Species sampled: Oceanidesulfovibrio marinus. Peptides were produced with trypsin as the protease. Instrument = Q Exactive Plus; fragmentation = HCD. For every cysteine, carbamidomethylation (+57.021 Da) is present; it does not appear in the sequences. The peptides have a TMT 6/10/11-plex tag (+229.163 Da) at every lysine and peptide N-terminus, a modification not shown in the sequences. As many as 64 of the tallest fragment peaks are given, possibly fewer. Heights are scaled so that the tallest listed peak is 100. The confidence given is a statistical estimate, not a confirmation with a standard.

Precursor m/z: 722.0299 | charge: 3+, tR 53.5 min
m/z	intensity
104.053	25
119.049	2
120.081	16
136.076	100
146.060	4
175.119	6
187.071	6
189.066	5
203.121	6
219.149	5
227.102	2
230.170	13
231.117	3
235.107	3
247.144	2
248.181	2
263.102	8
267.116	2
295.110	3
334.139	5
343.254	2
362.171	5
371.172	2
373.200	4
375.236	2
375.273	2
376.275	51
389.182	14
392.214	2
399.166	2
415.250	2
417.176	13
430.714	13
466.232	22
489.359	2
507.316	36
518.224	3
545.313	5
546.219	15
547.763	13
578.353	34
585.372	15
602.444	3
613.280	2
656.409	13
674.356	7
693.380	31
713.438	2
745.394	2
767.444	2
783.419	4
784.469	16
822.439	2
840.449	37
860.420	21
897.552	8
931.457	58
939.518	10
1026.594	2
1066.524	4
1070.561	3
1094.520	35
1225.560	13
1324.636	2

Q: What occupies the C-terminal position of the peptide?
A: K, lysine.

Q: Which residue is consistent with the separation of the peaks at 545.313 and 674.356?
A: Subtraction gives 129.043, which matches the residue mass of glutamate (E) (129.043).

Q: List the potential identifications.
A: LSDEADAYMVFDAMK
Posterior probability: 0.99
Also possible: none close

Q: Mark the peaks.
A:
- y(1) +K, 376.275
- y(2) +M, 507.316
- y(3) +A, 578.353
- y(4) +D, 693.380
- y(5) +F, 840.449
- y(6) +V, 939.518
- y(7) +M, 1070.561
- b(1) +L, 343.254
- b(3) +SD, 545.313
- b(4) +E, 674.356
- b(5) +A, 745.394
- b(6) +D, 860.420
- b(7) +A, 931.457
- b(8) +Y, 1094.520
- b(9) +M, 1225.560
- b(10) +V, 1324.636
- y(5)-H2O, 822.439
- a(8), 1066.524
- AD internal, 187.071
- MV-CO internal, 203.121
- VF-CO internal, 219.149
- MV internal, 231.117
- AY internal, 235.107
- VF internal, 247.144
- FD internal, 263.102
- YM-CO internal, 267.116
- YM internal, 295.110
- FDA internal, 334.139
- VFD internal, 362.171
- imm(M), 104.053
- imm(F), 120.081
- imm(Y), 136.076
- intact tag, 230.170

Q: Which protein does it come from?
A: DNA-binding protein (DQK91_02455, A0A6P1ZLI1), residues 56 to 70.

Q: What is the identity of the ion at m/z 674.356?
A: You are looking at b(4) at m/z 674.356, which corresponds to the first 4 residues (LSDE), charge 1+.

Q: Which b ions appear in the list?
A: b1, b3, b4, b5, b6, b7, b8, b9 and b10.